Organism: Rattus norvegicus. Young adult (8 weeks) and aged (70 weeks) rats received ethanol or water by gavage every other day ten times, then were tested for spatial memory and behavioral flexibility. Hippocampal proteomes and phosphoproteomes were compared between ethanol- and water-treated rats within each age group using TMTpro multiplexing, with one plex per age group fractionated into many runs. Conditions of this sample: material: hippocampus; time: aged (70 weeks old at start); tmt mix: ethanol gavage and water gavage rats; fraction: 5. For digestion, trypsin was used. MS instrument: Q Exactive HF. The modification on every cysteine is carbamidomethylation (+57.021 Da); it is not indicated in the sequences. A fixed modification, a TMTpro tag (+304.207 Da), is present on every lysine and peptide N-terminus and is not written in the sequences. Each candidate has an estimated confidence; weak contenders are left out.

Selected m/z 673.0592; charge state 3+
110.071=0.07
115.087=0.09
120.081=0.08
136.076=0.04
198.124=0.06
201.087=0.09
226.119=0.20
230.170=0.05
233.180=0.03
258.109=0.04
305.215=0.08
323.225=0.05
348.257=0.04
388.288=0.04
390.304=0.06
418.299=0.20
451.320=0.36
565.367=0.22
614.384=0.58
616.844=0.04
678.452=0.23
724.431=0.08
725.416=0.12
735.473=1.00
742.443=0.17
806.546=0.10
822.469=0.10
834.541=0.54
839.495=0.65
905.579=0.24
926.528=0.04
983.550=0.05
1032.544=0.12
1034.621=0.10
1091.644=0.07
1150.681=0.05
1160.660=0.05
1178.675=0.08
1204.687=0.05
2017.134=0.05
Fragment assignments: 451.320 [y(1)], 614.384 [y(2)], 742.443 [y(3)], 839.495 [y(4)], 926.528 [y(5)], 983.550 [y(6)], 418.299 [b(1)], 565.367 [b(2)], 678.452 [b(3)], 735.473 [b(4)], 834.541 [b(5)], 905.579 [b(6)], 1034.621 [b(7)], 1091.644 [b(8)], 1178.675 [b(9)], 724.431 [y(3)-H2O], 725.416 [y(3)-NH3], 822.469 [y(4)-NH3], 1160.660 [b(9)-H2O], 390.304 [a(1)], 806.546 [a(5)], 1150.681 [a(9)], 198.124 [internal PQ-CO], 201.087 [internal AE], 226.119 [internal PQ], 258.109 [internal AEG], 120.081 [Imm-F], 136.076 [Imm-Y], 305.215 [cleaved tag]
Peptide: IFLGVAEGSPQYK (99%)
PTMs: only the fixed ones
Chemical formula: C82[13C]14H151N17[15N]4O25
Monoisotopic mass: 2016.1541 Da
Explained intensity: 90%
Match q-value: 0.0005
Specificity: one end was not made by the enzyme